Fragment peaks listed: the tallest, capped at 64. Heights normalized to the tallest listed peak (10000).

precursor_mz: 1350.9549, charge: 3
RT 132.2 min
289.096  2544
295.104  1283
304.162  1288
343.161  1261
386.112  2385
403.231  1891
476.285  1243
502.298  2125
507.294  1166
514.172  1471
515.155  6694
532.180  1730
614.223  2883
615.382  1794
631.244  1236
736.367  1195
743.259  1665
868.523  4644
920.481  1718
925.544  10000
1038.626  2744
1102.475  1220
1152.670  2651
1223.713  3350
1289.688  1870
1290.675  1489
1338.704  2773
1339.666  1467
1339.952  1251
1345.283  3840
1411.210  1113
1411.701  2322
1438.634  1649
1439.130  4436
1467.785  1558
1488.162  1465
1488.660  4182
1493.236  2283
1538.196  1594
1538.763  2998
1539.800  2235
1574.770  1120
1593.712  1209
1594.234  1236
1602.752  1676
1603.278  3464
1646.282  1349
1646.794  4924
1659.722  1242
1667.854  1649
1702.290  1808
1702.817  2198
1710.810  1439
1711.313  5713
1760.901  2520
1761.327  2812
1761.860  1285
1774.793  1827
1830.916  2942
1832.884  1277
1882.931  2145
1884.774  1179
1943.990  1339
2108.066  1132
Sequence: QC(+57.02)NEVESGYYFTTLDHYIYEAEDANLGPGVIVVER
Confidence: 99%
PTMs: carbamidomethylation on C2
Calculated mass: 4049.8629 Da
Matched intensity: 53%
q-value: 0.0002
Observed mass: 4049.843 Da
Stretches of unproven order: Q1-C2, N3-E4, S7-Y10, F11-Y17, E20-A21, E22-D23, P28-V30, E34-R35
Annotation: 289.096 (b2), 304.162 (y2), 343.161 (internal-NEV), 386.112 (b3-NH3), 403.231 (y3), 502.298 (y4), 514.172 (b4-H2O), 515.155 (b4-NH3), 532.180 (b4), 614.223 (b5-NH3), 615.382 (y5), 631.244 (b5), 743.259 (b6-NH3), 868.523 (y8), 925.544 (y9), 1038.626 (y10), 1102.475 (b18-NH3^2), 1152.670 (y11), 1223.713 (y12), 1345.283 (p-NH3^3), 1411.210 (y25^2), 1411.701 (y25^2 13C), 1467.785 (y14), 1646.282 (y29^2), 1646.794 (y29^2 13C), 1667.854 (y16), 1702.290 (y30-NH3^2), 1710.810 (y30^2), 1830.916 (y17), 1943.990 (y18)

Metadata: Source organism: Cricetulus griseus. Conditions of this sample: strain: CHO-K1 (monoclonal antibody producing); material: cells; medium: SFM-II; treatment: 37 °C (no shift). For digestion, trypsin was used. MS2 spectra: HCD, acquired on Orbitrap Eclipse.